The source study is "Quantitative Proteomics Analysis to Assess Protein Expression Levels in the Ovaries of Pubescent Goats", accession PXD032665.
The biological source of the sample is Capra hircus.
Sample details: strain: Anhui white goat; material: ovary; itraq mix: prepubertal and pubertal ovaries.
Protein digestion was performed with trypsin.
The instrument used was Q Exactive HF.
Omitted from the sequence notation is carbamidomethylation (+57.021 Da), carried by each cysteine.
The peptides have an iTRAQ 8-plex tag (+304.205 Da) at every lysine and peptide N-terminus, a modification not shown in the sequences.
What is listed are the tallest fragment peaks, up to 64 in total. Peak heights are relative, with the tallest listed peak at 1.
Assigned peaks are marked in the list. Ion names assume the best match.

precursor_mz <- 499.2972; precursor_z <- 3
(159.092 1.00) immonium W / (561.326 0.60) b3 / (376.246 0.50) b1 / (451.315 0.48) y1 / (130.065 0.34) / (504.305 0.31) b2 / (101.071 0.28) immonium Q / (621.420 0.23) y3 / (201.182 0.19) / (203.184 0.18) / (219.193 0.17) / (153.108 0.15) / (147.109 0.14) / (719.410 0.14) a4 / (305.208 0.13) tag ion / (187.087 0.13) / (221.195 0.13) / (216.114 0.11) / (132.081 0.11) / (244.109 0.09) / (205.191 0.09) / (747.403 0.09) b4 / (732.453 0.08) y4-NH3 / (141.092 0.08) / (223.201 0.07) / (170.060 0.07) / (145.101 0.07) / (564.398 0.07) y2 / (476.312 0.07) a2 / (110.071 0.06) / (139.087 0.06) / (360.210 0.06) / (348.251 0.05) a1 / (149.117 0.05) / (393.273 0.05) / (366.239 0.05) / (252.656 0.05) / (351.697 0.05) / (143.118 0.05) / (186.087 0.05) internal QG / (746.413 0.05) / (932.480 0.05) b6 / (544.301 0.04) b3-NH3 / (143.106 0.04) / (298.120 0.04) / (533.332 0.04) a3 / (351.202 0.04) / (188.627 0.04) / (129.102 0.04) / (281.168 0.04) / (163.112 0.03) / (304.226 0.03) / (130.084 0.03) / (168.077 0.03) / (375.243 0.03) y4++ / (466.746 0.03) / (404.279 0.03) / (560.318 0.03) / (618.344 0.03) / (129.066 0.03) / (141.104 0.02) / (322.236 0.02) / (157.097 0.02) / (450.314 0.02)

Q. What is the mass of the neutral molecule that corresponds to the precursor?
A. A neutral mass of 1494.870 Da follows from (m/z − 1.00728) × 3.

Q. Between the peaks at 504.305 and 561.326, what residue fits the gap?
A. Measured gap 57.021 versus residue mass 57.021: a match to glycine (G).

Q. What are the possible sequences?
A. AQGWQGLK
Reliability: 99%
Other contenders: -

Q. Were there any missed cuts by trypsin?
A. There are none.

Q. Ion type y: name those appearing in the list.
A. y1, y2, y3 and y4.